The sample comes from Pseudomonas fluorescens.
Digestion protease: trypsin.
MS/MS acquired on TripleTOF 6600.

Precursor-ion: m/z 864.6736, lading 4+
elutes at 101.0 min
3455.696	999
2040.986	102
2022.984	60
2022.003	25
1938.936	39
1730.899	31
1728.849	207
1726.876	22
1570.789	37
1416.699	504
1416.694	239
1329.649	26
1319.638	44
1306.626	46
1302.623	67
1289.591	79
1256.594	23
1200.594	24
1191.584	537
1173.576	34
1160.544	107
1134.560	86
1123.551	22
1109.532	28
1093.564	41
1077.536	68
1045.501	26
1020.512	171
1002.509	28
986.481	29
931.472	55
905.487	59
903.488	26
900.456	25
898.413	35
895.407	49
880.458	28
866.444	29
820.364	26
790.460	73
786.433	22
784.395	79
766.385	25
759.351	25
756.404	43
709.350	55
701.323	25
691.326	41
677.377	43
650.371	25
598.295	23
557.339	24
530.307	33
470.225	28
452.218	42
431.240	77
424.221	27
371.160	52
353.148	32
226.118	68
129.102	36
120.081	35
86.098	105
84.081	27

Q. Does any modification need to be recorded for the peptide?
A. Yes: cyclisation to pyroglutamate on the N-terminus.

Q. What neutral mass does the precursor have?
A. Result 3454.665 Da; calc: (m/z − 1.00728) × 4.

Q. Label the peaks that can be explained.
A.
y3 +HFK	431.240
y4 +V	530.307
y5 +F	677.377
y6 +L	790.460
y7 +D	905.487
y8 +D	1020.512
y9 +G	1077.536
y10 +G	1134.560
y11 +G	1191.584
y12 +Q	1319.638
y13 +P	1416.694
b4	371.160
b5 +V	470.225
b7 +KW	784.395
b8 +F	931.472
b9 +N	1045.501
b10 +D	1160.544
b11 +E	1289.591
b12^2+ +K	709.350
b17	1938.936
y1-H2O	129.102
y8-H2O	1002.509
y11-H2O	1173.576
y12-NH3	1302.623
y16-H2O^2+	880.458
b4-H2O	353.148
b5-H2O	452.218
b7-H2O	766.385
b18-H2O	2022.003
b18-NH3	2022.984
a7	756.404
int PQ	226.118
Imm-K-NH3	84.081
Imm-L/I	86.098
Imm-F	120.081

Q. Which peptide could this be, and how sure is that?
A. (-17.03)-QTGTVKWFNDEKGFGFITPQGGGDDLFVHFK
Assignment confidence: 99%
Other candidates: -

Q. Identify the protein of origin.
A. Cold shock protein CapB (capB_1, A0A075P809), residues 5 to 35 (other genes whose proteins hold it: 3).

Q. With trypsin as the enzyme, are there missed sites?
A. Yes, 2; the enzyme did not cut after K6 and K12.